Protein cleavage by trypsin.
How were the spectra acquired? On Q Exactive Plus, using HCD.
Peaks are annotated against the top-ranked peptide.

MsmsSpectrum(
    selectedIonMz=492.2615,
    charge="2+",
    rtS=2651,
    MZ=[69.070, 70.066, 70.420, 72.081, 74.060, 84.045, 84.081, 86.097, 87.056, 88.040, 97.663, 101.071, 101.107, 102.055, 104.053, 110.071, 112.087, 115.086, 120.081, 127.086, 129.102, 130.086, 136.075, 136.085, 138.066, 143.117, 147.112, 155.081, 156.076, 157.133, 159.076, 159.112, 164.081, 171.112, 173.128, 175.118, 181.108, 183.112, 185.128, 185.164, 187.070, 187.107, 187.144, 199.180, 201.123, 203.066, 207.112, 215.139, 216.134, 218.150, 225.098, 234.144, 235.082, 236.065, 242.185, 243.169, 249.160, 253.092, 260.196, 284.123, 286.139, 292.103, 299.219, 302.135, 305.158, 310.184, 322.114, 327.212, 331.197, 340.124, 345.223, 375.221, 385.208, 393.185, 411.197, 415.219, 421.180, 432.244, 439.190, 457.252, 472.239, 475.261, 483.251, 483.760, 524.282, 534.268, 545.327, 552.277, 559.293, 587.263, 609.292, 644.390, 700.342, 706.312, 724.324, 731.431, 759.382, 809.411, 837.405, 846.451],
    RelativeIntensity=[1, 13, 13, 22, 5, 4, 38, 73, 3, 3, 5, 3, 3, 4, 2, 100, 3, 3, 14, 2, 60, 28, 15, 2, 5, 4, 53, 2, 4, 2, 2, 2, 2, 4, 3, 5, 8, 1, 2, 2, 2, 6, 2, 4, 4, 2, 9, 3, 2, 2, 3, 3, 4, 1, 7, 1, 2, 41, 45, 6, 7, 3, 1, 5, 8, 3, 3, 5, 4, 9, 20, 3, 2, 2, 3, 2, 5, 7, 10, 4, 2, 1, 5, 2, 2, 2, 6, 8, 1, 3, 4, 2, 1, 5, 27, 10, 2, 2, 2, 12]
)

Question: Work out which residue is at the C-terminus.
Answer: Lysine [K].

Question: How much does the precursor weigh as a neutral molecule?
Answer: Taking the proton mass 1.00728 off the m/z and then multiplying by 2 gives 982.508 Da.

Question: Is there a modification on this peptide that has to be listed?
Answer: Yes. Mods: deamidation on N7.

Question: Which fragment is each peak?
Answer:
147.112  y1 +K
260.196  y2 +L
375.221  y3 +N[Deamidated]
432.244  y4 +G
545.327  y5 +L
644.390  y6 +V
731.431  y7 +S
846.451  y8 +D
253.092  b2 +HD
340.124  b3 +S
439.190  b4 +V
552.277  b5 +L
609.292  b6 +G
724.324  b7 +N[Deamidated]
837.405  b8 +L
129.102  y1-H2O
130.086  y1-NH3
242.185  y2-H2O
243.169  y2-NH3
415.219  y4-NH3
235.082  b2-H2O
322.114  b3-H2O
421.180  b4-H2O
534.268  b5-H2O
706.312  b7-H2O
225.098  a2
411.197  a4
524.282  a5
809.411  a8
483.251  precursor-H2O++
143.117  LG-CO internal
159.112  SV-CO internal
171.112  LG internal
187.107  SV internal
203.066  DS internal
284.123  DSV-H2O internal
286.139  LGN[Deamidated] internal
302.135  DSV internal
385.208  VLGN[Deamidated] internal
72.081  immonium V
84.081  immonium K-NH3
86.097  immonium L/I
88.040  immonium D
101.107  immonium K
110.071  immonium H

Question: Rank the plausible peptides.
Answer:
* HDSVLGN[Deamidated]LK (prob. 99%)

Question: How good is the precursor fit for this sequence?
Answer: m/z calculated: 492.2615. Resulting error: +0.1 ppm.